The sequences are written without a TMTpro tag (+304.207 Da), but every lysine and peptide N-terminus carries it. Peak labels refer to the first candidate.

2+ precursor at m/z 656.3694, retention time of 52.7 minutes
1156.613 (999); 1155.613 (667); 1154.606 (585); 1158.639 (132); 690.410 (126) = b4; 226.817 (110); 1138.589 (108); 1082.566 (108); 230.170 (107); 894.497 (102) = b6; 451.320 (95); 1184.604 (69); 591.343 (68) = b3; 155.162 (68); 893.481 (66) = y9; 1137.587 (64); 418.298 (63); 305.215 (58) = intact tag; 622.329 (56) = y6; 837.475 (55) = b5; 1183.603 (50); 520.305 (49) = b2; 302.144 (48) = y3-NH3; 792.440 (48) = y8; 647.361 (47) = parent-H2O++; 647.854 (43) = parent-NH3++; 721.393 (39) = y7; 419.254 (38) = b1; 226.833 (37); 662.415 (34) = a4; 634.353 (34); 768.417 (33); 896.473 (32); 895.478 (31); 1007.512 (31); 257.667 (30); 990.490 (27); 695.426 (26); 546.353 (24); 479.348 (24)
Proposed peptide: NTAVFGVGSR
Conf.: almost certain
Molecular formula: C51[13C]7H95N15[15N]2O17 | Monoisotopic mass: 1310.7267 Da | Matched intensity: 20% | Bond coverage: 6 of 9 | Taxon: Bdellovibrio bacteriovorus | Precursor neutral mass: 1310.724 Da

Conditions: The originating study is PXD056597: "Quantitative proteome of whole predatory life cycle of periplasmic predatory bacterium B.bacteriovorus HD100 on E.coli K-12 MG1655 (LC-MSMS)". Taxonomy: Bdellovibrio bacteriovorus HD100. The sample: strain: HD100 and K-12 MG1655; material: cell pellet; genotype: wild type; medium: Ca/HEPES buffer. Peptides were generated by digestion with trypsin. The instrument in this experiment was Orbitrap Fusion Lumos.